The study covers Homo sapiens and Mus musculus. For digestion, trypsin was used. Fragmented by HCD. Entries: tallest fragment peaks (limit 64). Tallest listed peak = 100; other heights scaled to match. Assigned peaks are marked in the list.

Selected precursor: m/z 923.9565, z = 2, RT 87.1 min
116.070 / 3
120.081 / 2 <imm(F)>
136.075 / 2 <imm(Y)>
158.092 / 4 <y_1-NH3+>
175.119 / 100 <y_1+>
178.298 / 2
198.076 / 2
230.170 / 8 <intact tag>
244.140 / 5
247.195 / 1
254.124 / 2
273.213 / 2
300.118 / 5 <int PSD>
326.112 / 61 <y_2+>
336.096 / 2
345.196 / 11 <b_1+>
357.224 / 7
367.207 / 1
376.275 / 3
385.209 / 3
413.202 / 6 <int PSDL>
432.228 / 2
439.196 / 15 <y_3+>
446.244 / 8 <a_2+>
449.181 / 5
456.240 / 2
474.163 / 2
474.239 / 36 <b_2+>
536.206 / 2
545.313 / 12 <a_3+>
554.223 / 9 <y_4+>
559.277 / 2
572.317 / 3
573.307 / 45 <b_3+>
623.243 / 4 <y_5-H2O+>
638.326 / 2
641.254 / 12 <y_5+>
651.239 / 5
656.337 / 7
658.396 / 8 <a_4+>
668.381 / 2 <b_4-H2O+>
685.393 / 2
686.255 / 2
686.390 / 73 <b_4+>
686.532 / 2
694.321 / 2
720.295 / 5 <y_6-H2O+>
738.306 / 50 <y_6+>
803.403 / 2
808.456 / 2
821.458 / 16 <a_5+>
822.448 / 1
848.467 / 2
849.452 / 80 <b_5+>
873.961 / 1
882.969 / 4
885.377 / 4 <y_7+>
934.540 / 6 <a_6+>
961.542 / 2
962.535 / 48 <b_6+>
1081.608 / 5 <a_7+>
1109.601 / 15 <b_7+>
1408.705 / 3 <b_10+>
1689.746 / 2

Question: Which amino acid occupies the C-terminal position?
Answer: R, arginine.

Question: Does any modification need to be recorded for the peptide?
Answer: Yes (a TMT 6/10/11-plex tag on the N-terminus and trioxidation on C12).

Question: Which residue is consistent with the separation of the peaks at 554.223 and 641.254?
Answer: The distance between the peaks is 87.031, which fits the residue mass of serine (S), 87.032.

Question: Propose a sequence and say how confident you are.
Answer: (tmt)-DEVLYLFPSDLC(triox)R
Assignment confidence: 90%

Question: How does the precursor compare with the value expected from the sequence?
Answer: Calculated m/z 923.9584 implies an error of -2.0 ppm.